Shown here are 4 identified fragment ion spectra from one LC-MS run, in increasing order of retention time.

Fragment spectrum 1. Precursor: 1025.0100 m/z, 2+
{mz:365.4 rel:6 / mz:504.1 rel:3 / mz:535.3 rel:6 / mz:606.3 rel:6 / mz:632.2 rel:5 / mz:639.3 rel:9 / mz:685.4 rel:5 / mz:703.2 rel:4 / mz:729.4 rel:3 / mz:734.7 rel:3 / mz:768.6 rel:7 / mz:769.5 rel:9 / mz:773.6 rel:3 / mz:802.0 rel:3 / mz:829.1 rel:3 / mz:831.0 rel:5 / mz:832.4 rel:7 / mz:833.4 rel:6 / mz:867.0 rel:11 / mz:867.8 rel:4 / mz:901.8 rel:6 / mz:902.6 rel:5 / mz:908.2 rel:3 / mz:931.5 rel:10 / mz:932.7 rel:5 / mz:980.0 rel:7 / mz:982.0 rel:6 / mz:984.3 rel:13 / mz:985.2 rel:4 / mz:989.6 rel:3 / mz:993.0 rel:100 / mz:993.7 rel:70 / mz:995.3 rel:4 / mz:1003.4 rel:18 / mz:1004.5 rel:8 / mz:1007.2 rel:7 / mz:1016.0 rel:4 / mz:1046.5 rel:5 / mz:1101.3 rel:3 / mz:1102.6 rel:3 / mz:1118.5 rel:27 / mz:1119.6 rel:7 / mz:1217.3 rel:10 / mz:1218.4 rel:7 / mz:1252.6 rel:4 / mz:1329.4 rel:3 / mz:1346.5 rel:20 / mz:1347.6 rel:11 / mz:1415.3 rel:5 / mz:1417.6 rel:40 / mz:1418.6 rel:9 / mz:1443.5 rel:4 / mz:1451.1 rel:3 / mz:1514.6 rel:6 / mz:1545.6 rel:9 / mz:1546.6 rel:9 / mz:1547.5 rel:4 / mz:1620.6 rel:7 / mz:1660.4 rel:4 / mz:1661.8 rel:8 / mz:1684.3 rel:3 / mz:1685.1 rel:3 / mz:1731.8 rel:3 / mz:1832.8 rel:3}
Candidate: M[Oxidation]VAADKAEVDAYYAGLFAK (confidence 0.99)
Fragment assignments:
{mz:365.4 rel:6 label:unknown / mz:504.1 rel:3 label:b5 / mz:535.3 rel:6 label:y5 / mz:606.3 rel:6 label:y6 / mz:632.2 rel:5 label:b6 / mz:639.3 rel:9 label:unknown / mz:685.4 rel:5 label:b7-H2O / mz:703.2 rel:4 label:b7 / mz:729.4 rel:3 label:unknown / mz:734.7 rel:3 label:unknown / mz:768.6 rel:7 label:unknown / mz:769.5 rel:9 label:y7 / mz:773.6 rel:3 label:y14++ / mz:802.0 rel:3 label:unknown / mz:829.1 rel:3 label:unknown / mz:831.0 rel:5 label:y15++ / mz:832.4 rel:7 label:b8 / mz:833.4 rel:6 label:unknown / mz:867.0 rel:11 label:unknown / mz:867.8 rel:4 label:unknown / mz:901.8 rel:6 label:y17++ / mz:902.6 rel:5 label:unknown / mz:908.2 rel:3 label:unknown / mz:931.5 rel:10 label:b9 / mz:932.7 rel:5 label:b9 isotope / mz:980.0 rel:7 label:unknown / mz:982.0 rel:6 label:unknown / mz:984.3 rel:13 label:unknown / mz:985.2 rel:4 label:unknown / mz:989.6 rel:3 label:unknown / mz:993.0 rel:100 label:unknown / mz:993.7 rel:70 label:unknown / mz:995.3 rel:4 label:unknown / mz:1003.4 rel:18 label:y9 / mz:1004.5 rel:8 label:y9 isotope / mz:1007.2 rel:7 label:unknown / mz:1016.0 rel:4 label:prec-H2O++ / mz:1046.5 rel:5 label:b10 / mz:1101.3 rel:3 label:unknown / mz:1102.6 rel:3 label:unknown / mz:1118.5 rel:27 label:y10 / mz:1119.6 rel:7 label:y10 isotope / mz:1217.3 rel:10 label:y11 / mz:1218.4 rel:7 label:y11 isotope / mz:1252.6 rel:4 label:unknown / mz:1329.4 rel:3 label:unknown / mz:1346.5 rel:20 label:y12 / mz:1347.6 rel:11 label:y12 isotope / mz:1415.3 rel:5 label:unknown / mz:1417.6 rel:40 label:y13 / mz:1418.6 rel:9 label:y13 isotope / mz:1443.5 rel:4 label:b13 / mz:1451.1 rel:3 label:unknown / mz:1514.6 rel:6 label:b14 / mz:1545.6 rel:9 label:y14 / mz:1546.6 rel:9 label:y14 isotope / mz:1547.5 rel:4 label:unknown / mz:1620.6 rel:7 label:unknown / mz:1660.4 rel:4 label:unknown / mz:1661.8 rel:8 label:unknown / mz:1684.3 rel:3 label:unknown / mz:1685.1 rel:3 label:unknown / mz:1731.8 rel:3 label:y16 / mz:1832.8 rel:3 label:unknown}

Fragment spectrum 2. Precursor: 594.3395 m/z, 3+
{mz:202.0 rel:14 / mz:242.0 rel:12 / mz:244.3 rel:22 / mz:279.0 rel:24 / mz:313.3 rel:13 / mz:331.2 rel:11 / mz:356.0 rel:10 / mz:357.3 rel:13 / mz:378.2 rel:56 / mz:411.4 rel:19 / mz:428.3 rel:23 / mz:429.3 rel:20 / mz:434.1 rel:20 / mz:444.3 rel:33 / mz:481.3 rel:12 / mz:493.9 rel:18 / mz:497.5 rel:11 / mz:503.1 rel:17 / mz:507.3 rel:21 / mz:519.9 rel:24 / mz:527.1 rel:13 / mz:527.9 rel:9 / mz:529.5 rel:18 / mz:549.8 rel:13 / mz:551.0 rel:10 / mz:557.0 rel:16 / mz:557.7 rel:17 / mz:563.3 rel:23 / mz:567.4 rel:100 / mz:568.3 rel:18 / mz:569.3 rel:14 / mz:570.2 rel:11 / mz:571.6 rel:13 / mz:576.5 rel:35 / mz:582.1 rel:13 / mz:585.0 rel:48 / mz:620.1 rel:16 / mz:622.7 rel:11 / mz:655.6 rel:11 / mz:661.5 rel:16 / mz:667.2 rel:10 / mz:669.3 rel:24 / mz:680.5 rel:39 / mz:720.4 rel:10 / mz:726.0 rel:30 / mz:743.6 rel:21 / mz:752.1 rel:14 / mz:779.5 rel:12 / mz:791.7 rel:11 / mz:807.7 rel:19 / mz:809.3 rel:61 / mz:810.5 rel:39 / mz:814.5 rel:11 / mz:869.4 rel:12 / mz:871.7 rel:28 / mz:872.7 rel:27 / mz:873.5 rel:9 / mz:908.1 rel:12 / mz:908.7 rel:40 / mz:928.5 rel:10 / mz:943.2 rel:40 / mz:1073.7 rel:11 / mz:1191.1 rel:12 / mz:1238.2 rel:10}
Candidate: IKNPVEEDLSVIIPSK (confidence 0.99)
Fragment assignments:
{mz:202.0 rel:14 label:unknown / mz:242.0 rel:12 label:unknown / mz:244.3 rel:22 label:unknown / mz:279.0 rel:24 label:unknown / mz:313.3 rel:13 label:y3-H2O / mz:331.2 rel:11 label:y3 / mz:356.0 rel:10 label:unknown / mz:357.3 rel:13 label:unknown / mz:378.2 rel:56 label:unknown / mz:411.4 rel:19 label:unknown / mz:428.3 rel:23 label:unknown / mz:429.3 rel:20 label:unknown / mz:434.1 rel:20 label:unknown / mz:444.3 rel:33 label:y4 / mz:481.3 rel:12 label:unknown / mz:493.9 rel:18 label:unknown / mz:497.5 rel:11 label:unknown / mz:503.1 rel:17 label:unknown / mz:507.3 rel:21 label:unknown / mz:519.9 rel:24 label:b9++ / mz:527.1 rel:13 label:unknown / mz:527.9 rel:9 label:unknown / mz:529.5 rel:18 label:unknown / mz:549.8 rel:13 label:unknown / mz:551.0 rel:10 label:unknown / mz:557.0 rel:16 label:y15+++ / mz:557.7 rel:17 label:unknown / mz:563.3 rel:23 label:b10++ / mz:567.4 rel:100 label:unknown / mz:568.3 rel:18 label:unknown / mz:569.3 rel:14 label:unknown / mz:570.2 rel:11 label:unknown / mz:571.6 rel:13 label:unknown / mz:576.5 rel:35 label:unknown / mz:582.1 rel:13 label:unknown / mz:585.0 rel:48 label:unknown / mz:620.1 rel:16 label:unknown / mz:622.7 rel:11 label:unknown / mz:655.6 rel:11 label:unknown / mz:661.5 rel:16 label:unknown / mz:667.2 rel:10 label:unknown / mz:669.3 rel:24 label:b12++ / mz:680.5 rel:39 label:unknown / mz:720.4 rel:10 label:unknown / mz:726.0 rel:30 label:b13++ / mz:743.6 rel:21 label:y7 / mz:752.1 rel:14 label:unknown / mz:779.5 rel:12 label:unknown / mz:791.7 rel:11 label:unknown / mz:807.7 rel:19 label:unknown / mz:809.3 rel:61 label:unknown / mz:810.5 rel:39 label:unknown / mz:814.5 rel:11 label:unknown / mz:869.4 rel:12 label:unknown / mz:871.7 rel:28 label:unknown / mz:872.7 rel:27 label:unknown / mz:873.5 rel:9 label:unknown / mz:908.1 rel:12 label:unknown / mz:908.7 rel:40 label:unknown / mz:928.5 rel:10 label:unknown / mz:943.2 rel:40 label:unknown / mz:1073.7 rel:11 label:unknown / mz:1191.1 rel:12 label:unknown / mz:1238.2 rel:10 label:unknown}

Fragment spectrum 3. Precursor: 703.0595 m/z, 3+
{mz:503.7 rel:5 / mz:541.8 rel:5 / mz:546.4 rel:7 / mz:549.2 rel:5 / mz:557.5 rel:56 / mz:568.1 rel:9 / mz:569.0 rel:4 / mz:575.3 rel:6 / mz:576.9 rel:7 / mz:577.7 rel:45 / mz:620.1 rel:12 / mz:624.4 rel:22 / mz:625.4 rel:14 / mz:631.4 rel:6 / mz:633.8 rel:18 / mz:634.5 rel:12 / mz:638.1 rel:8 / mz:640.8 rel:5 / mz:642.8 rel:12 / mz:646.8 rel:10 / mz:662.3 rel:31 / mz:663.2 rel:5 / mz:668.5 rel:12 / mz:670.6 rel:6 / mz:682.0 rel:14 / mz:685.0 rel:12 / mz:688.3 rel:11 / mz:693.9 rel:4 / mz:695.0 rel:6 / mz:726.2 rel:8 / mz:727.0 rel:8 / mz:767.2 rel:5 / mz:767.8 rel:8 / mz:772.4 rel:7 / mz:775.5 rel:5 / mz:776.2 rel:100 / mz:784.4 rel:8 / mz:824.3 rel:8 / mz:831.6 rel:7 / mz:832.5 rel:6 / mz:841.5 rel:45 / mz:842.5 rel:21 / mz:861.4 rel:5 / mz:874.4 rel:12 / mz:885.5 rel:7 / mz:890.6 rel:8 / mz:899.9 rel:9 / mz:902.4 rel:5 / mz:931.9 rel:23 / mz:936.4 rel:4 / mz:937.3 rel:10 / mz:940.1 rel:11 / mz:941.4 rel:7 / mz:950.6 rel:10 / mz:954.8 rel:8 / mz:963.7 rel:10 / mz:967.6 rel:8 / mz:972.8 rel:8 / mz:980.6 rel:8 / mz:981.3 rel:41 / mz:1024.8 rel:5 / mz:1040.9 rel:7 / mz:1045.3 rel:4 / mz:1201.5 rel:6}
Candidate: GIIFHTDAVQALGNIPVDVK (confidence 0.99)
Fragment assignments:
{mz:503.7 rel:5 label:unknown / mz:541.8 rel:5 label:b10++ / mz:546.4 rel:7 label:unknown / mz:549.2 rel:5 label:unknown / mz:557.5 rel:56 label:y5 / mz:568.1 rel:9 label:unknown / mz:569.0 rel:4 label:unknown / mz:575.3 rel:6 label:unknown / mz:576.9 rel:7 label:unknown / mz:577.7 rel:45 label:y11++ or b11++ / mz:620.1 rel:12 label:unknown / mz:624.4 rel:22 label:unknown / mz:625.4 rel:14 label:unknown / mz:631.4 rel:6 label:unknown / mz:633.8 rel:18 label:b12++ / mz:634.5 rel:12 label:unknown / mz:638.1 rel:8 label:unknown / mz:640.8 rel:5 label:unknown / mz:642.8 rel:12 label:unknown / mz:646.8 rel:10 label:unknown / mz:662.3 rel:31 label:y13++ or b13++ / mz:663.2 rel:5 label:unknown / mz:668.5 rel:12 label:unknown / mz:670.6 rel:6 label:y6 / mz:682.0 rel:14 label:unknown / mz:685.0 rel:12 label:unknown / mz:688.3 rel:11 label:unknown / mz:693.9 rel:4 label:unknown / mz:695.0 rel:6 label:unknown / mz:726.2 rel:8 label:unknown / mz:727.0 rel:8 label:unknown / mz:767.2 rel:5 label:unknown / mz:767.8 rel:8 label:unknown / mz:772.4 rel:7 label:unknown / mz:775.5 rel:5 label:unknown / mz:776.2 rel:100 label:b15++ / mz:784.4 rel:8 label:unknown / mz:824.3 rel:8 label:b16++ or y8-NH3 / mz:831.6 rel:7 label:unknown / mz:832.5 rel:6 label:unknown / mz:841.5 rel:45 label:y8 / mz:842.5 rel:21 label:y8 isotope / mz:861.4 rel:5 label:unknown / mz:874.4 rel:12 label:b17++ / mz:885.5 rel:7 label:unknown / mz:890.6 rel:8 label:unknown / mz:899.9 rel:9 label:unknown / mz:902.4 rel:5 label:unknown / mz:931.9 rel:23 label:b18++ / mz:936.4 rel:4 label:unknown / mz:937.3 rel:10 label:unknown / mz:940.1 rel:11 label:unknown / mz:941.4 rel:7 label:unknown / mz:950.6 rel:10 label:unknown / mz:954.8 rel:8 label:unknown / mz:963.7 rel:10 label:unknown / mz:967.6 rel:8 label:unknown / mz:972.8 rel:8 label:unknown / mz:980.6 rel:8 label:unknown / mz:981.3 rel:41 label:b19++ / mz:1024.8 rel:5 label:unknown / mz:1040.9 rel:7 label:unknown / mz:1045.3 rel:4 label:unknown / mz:1201.5 rel:6 label:unknown}

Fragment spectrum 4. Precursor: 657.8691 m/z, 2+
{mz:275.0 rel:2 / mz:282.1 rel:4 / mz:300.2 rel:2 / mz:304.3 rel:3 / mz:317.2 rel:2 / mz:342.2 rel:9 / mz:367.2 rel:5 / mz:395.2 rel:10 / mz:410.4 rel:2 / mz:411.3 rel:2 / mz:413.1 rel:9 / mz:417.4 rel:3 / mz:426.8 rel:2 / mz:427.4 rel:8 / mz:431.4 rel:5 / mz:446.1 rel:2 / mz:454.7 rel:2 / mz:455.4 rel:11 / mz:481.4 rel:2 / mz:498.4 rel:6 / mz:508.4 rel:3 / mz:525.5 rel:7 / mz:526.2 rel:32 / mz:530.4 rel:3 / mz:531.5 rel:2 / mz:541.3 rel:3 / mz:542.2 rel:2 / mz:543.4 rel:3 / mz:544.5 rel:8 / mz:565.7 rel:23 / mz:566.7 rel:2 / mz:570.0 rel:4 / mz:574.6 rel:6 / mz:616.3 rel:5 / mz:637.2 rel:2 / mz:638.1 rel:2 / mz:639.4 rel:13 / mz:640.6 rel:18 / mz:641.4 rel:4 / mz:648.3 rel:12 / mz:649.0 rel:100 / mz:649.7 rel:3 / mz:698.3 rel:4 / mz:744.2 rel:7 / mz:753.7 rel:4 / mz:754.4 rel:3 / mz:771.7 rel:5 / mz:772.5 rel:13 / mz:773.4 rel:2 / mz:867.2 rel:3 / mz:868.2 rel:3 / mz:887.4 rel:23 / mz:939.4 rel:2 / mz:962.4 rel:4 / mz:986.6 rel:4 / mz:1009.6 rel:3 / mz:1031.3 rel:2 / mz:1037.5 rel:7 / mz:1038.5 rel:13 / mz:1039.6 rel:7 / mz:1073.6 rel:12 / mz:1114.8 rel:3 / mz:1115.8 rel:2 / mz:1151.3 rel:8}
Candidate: QLSVDDILNGIK (confidence 0.99)
Fragment assignments:
{mz:275.0 rel:2 label:unknown / mz:282.1 rel:4 label:unknown / mz:300.2 rel:2 label:y3-NH3 / mz:304.3 rel:3 label:unknown / mz:317.2 rel:2 label:y3 / mz:342.2 rel:9 label:unknown / mz:367.2 rel:5 label:unknown / mz:395.2 rel:10 label:unknown / mz:410.4 rel:2 label:b4-H2O / mz:411.3 rel:2 label:b4-NH3 / mz:413.1 rel:9 label:y4-H2O / mz:417.4 rel:3 label:unknown / mz:426.8 rel:2 label:unknown / mz:427.4 rel:8 label:unknown / mz:431.4 rel:5 label:y4 / mz:446.1 rel:2 label:unknown / mz:454.7 rel:2 label:unknown / mz:455.4 rel:11 label:unknown / mz:481.4 rel:2 label:unknown / mz:498.4 rel:6 label:unknown / mz:508.4 rel:3 label:unknown / mz:525.5 rel:7 label:unknown / mz:526.2 rel:32 label:b5-NH3 or y5-H2O / mz:530.4 rel:3 label:unknown / mz:531.5 rel:2 label:unknown / mz:541.3 rel:3 label:unknown / mz:542.2 rel:2 label:unknown / mz:543.4 rel:3 label:b5 / mz:544.5 rel:8 label:y5 / mz:565.7 rel:23 label:unknown / mz:566.7 rel:2 label:unknown / mz:570.0 rel:4 label:unknown / mz:574.6 rel:6 label:unknown / mz:616.3 rel:5 label:unknown / mz:637.2 rel:2 label:unknown / mz:638.1 rel:2 label:unknown / mz:639.4 rel:13 label:y6-H2O / mz:640.6 rel:18 label:y6-NH3 or b6-H2O / mz:641.4 rel:4 label:unknown / mz:648.3 rel:12 label:unknown / mz:649.0 rel:100 label:prec-H2O++ / mz:649.7 rel:3 label:unknown / mz:698.3 rel:4 label:unknown / mz:744.2 rel:7 label:unknown / mz:753.7 rel:4 label:unknown / mz:754.4 rel:3 label:unknown / mz:771.7 rel:5 label:unknown / mz:772.5 rel:13 label:y7 / mz:773.4 rel:2 label:y7 isotope / mz:867.2 rel:3 label:unknown / mz:868.2 rel:3 label:unknown / mz:887.4 rel:23 label:y8 / mz:939.4 rel:2 label:unknown / mz:962.4 rel:4 label:unknown / mz:986.6 rel:4 label:y9 / mz:1009.6 rel:3 label:unknown / mz:1031.3 rel:2 label:unknown / mz:1037.5 rel:7 label:b10-H2O / mz:1038.5 rel:13 label:b10-NH3 / mz:1039.6 rel:7 label:b10-NH3 isotope / mz:1073.6 rel:12 label:y10 / mz:1114.8 rel:3 label:unknown / mz:1115.8 rel:2 label:unknown / mz:1151.3 rel:8 label:unknown}

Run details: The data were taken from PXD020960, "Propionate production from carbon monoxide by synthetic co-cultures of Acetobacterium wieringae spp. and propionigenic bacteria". Species listed for the study: Acetobacterium wieringae and Anaerotignum neopropionicum DSM 3847. The study asks how a synthetic co-culture of the carboxydotrophic acetogen Acetobacterium wieringae strain JM and the propionigenic Anaerotignum neopropionicum converts carbon monoxide into propionate. Co-cultures grown on CO with acetate were sampled for proteomics at the acetogenic phase (day 4) and at later propionigenic phases (days 11 and 15); gel lanes were cut into slices and measured separately. Cell pellets lysed in SDS buffer with sonication; 60 µg protein run shortly on SDS-PAGE, lane cut into four slices, reduced, alkylated, in-gel trypsin digested, C18 cleanup; nanoLC C18 reversed phase, LTQ-Orbitrap XL positive mode, data-dependent CID MS/MS, label-free quantitation. Recorded for this sample: strain: Acetobacterium wieringae strain JM + Anaerotignum neopropionicum DSM 3847; material: cell pellet; treatment: carbon monoxide with 20 mM acetate; medium: basal medium with 1 mM formate, 0.1 g/L yeast extract, 20 mM acetate, CO/N2/CO2 (50:30:20) headspace; time: day 15; extract: SDS lysate, in-gel trypsin digest; fraction: gel slice 2. Protease for the digest: trypsin. Spectra were acquired by CID fragmentation. MS2 resolution: low (0.5 m/z tolerance).